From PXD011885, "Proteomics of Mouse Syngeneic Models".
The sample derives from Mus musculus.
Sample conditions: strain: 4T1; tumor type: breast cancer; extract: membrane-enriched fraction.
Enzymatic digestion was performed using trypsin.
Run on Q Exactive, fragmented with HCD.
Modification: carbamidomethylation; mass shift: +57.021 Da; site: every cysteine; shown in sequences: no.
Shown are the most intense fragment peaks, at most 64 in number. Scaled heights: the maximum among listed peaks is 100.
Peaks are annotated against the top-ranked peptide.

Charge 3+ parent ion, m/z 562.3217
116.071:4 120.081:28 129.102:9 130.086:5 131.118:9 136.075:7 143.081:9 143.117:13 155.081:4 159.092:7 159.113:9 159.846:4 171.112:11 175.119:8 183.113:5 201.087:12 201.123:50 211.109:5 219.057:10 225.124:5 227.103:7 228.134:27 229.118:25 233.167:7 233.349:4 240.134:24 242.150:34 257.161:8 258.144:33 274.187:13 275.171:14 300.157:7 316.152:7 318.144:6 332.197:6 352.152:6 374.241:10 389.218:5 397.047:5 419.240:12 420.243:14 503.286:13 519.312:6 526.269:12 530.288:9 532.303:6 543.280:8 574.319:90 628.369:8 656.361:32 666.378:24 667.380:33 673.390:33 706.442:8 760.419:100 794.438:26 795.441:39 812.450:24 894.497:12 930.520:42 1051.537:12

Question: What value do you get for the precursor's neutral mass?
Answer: (m/z − 1.00728) × 3 = 1683.943 Da.

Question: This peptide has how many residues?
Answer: Length: 16 residues.

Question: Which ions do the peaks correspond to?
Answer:
275.171 y2+ +QK
374.241 y3+ +V
503.286 y4+ +E
574.319 y5+ +A
673.390 y6+ +V
760.419 y7+ +S
930.520 y9+ +GL
242.150 b2+ +LQ
543.280 b5+ +VDS
656.361 b6+ +L
812.450 b8+ +VG
129.102 y1-H2O+
130.086 y1-NH3+
257.161 y2-H2O+
258.144 y2-NH3+
225.124 b2-NH3+
794.438 b8-H2O+
628.369 a6+
143.117 internal-GL-CO
171.112 internal-GL
183.113 internal-SL-H2O
201.087 internal-AE
201.123 internal-SL
211.109 internal-EV-H2O
228.134 internal-QV
229.118 internal-EV
300.157 internal-VAE
316.152 internal-DSL

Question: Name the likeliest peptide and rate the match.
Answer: LQVDSLVGLSVAEVQK (confidence 0.99)

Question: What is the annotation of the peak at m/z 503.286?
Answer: The ion observed at m/z 503.286 is y4+. It represents the last 4 residues (EVQK), charge 1+.

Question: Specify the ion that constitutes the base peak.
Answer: m/z 760.419 represents y7+, namely the last 7 residues (SVAEVQK), charge 1+.

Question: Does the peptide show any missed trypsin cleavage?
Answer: Missed cleavages: none.